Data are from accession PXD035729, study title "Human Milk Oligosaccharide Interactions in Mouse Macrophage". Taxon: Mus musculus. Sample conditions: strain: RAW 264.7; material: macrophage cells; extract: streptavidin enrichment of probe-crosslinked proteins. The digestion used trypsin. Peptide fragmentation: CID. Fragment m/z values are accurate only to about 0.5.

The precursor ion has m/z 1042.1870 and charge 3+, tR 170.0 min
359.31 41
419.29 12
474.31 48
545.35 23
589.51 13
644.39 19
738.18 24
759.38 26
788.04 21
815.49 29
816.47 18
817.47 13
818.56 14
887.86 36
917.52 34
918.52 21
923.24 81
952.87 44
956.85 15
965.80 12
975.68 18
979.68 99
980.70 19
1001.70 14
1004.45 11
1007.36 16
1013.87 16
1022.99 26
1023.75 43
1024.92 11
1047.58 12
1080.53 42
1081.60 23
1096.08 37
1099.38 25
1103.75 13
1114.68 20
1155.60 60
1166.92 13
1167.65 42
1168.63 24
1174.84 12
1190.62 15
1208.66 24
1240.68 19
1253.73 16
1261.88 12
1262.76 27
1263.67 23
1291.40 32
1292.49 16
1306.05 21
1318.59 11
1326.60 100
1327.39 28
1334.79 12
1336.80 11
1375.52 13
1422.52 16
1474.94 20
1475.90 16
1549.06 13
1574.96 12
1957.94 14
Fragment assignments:
| m/z | ion |
|---|---|
| 359.31 | y3 |
| 474.31 | y4 |
| 545.35 | y5 |
| 644.39 | y6 |
| 759.38 | y7 |
| 816.47 | y8 |
| 917.52 | y9 |
| 1080.53 | y10 |
| 1167.65 | y11 |
| 975.68 | b7 |
| 1103.75 | b9 |
| 1190.62 | b10 |
| 1474.94 | b14 |
| 738.18 | b14^2 |
| 887.86 | b17^2 |
| 923.24 | b18^2 |
| 979.68 | b19^2 |
| 1022.99 | b20^2 |
| 1262.76 | y12-18 |
| 1334.79 | y13-17 |
| 1174.84 | b23-18^2 |
| 1326.60 | y28^2 or b26^2 |
| 918.52 | y9 iso1 |
| 1081.60 | y10 iso1 |
| 1168.63 | y11 iso1 |
Top hit: (tmt)-MLLGMEAAGSAGGVVEAAISYTGDVADPSR (firm)
Precursor error: -0.9 ppm
Matched intensity: 52%
Bonds covered: 15 of 29
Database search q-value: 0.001
Neutral mass: 3123.539 Da
Order taken from the database: M1-A7, A8-G9, A11-V14, V15-A17, P28-R30